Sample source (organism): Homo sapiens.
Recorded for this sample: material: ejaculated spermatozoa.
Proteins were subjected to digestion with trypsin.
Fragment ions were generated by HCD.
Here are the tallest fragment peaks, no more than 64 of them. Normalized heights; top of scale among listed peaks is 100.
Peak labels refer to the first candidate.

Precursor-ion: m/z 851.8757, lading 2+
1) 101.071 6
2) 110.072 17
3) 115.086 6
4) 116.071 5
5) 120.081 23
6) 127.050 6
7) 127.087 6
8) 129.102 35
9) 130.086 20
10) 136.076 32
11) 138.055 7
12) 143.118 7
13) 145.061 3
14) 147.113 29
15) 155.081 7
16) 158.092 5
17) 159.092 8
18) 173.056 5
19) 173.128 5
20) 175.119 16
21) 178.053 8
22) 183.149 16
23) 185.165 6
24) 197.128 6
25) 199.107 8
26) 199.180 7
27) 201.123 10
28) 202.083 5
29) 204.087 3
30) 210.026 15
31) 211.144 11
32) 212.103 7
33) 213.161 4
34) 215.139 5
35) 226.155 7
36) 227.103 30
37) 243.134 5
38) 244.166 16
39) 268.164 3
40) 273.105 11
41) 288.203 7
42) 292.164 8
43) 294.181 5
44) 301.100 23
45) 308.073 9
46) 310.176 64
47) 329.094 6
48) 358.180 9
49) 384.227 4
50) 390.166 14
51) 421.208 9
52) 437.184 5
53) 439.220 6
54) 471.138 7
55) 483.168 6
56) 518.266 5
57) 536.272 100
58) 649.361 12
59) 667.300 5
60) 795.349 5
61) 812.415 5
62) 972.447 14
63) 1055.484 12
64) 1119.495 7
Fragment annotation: y(1) +K at 147.113; y(2) +Y at 310.176; y(3) +E at 439.220; y(4) +P at 536.272; y(5) +L at 649.361; y(6) +Y at 812.415; y(7) +C[Carbamidomethyl] at 972.447; y(8) +M[Oxidation] at 1119.495; b(2) +GD at 173.056; y(1)-H2O at 129.102; y(1)-NH3 at 130.086; y(2)-H2O at 292.164; y(3)-H2O at 421.208; y(4)-H2O at 518.266; y(8)-CH4SO at 1055.484; b(8)-CH4SO at 667.300; a(2) at 145.061; internal GP-CO at 127.087; internal GP at 155.081; internal PL-CO at 183.149; internal PE-CO at 199.107; internal SGG at 202.083; internal PL at 211.144; internal GGP at 212.103; internal PE at 227.103; internal GPL at 268.164; internal M[Oxidation]C[Carbamidomethyl] at 308.073; internal PLM[Oxidation] at 358.180; internal PEY at 390.166; internal C[Carbamidomethyl]YL at 437.184; internal M[Oxidation]C[Carbamidomethyl]Y at 471.138; imm Y at 136.076
Interpretation: GDSGGPLM[Oxidation]C[Carbamidomethyl]YLPEYK
Probability correct: 0.99
Not ruled out: none
Modifications: oxidation on M8 and carbamidomethylation on C9
Monoisotopic mass: 1701.7378 Da
Intensity explained: 65%
Protein match: Transmembrane protease serine 12 (TMPRSS12, Q86WS5)
Protein positions: 266-280
Protein's organism: Homo sapiens
Precursor neutral mass: 1701.737 Da
Order not shown by the fragments: G1-D2, S3-L7